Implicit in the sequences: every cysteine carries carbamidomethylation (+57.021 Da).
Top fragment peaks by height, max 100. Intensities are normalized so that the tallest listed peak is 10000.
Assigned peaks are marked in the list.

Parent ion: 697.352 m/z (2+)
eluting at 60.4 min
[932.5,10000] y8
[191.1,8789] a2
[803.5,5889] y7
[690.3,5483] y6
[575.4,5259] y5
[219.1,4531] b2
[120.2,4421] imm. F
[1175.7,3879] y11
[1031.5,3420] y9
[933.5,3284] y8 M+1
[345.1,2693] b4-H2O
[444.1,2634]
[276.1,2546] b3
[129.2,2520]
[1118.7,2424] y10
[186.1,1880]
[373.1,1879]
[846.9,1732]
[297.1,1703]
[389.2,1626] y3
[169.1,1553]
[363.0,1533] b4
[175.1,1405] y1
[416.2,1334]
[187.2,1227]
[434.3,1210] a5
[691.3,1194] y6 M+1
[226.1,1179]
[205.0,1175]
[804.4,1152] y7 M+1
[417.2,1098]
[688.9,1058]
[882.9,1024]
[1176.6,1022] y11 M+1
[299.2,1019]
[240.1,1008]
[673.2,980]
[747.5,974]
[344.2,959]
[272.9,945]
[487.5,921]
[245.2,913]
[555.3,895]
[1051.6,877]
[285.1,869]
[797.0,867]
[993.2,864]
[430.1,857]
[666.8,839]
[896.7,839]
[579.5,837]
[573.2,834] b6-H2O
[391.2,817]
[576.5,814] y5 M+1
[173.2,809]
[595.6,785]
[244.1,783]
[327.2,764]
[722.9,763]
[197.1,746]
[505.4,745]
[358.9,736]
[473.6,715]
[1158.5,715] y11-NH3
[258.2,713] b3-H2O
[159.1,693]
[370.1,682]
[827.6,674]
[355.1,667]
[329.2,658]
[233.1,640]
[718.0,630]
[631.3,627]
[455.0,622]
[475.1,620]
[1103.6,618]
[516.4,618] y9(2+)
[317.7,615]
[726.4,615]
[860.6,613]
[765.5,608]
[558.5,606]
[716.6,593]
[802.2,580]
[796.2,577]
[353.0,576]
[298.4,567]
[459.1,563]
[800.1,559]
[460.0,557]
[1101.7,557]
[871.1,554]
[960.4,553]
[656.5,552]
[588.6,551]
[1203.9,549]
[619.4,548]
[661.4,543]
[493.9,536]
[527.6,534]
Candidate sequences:
#1 AFGSVEIDGETIR, probability 99%
Modifications: none; Calculated monoisotopic mass: 1392.6885 Da; Share of listed intensity explained: 54%; Cleavages seen: 9 of 12; Protein: UDP-N-acetylenolpyruvoylglucosamine reductase (murB, A9VWV7); Location: 91-103; Taxon: Methylorubrum extorquens

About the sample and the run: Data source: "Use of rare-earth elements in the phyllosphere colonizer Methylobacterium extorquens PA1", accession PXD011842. Sample species: Methylorubrum extorquens PA1. Conditions of this sample: strain: PA1; material: bacterial cells. For digestion, trypsin was used. The fragmentation method was HCD, and the measurements were made on Orbitrap Fusion. MS2 resolution: low (0.5 m/z tolerance).